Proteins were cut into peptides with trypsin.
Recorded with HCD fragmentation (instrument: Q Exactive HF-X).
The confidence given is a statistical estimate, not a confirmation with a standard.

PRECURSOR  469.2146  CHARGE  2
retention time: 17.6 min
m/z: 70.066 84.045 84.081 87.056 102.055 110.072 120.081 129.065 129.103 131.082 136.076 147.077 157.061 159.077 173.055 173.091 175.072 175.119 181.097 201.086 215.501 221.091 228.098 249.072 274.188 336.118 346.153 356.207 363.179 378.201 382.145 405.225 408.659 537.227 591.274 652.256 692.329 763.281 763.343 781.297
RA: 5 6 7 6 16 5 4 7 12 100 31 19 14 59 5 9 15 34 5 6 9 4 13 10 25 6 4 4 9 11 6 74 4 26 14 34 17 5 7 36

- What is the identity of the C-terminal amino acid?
  Arginine, written R.

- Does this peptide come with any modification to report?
  No reportable modification.

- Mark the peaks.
  147.077 a2; 157.061 b2-18; 175.072 b2; 175.119 y1; 228.098 b3-18; 274.188 y2; 591.274 y5; 692.329 y6

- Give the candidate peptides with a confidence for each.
  SSATSDDVR
Assignment confidence: 99%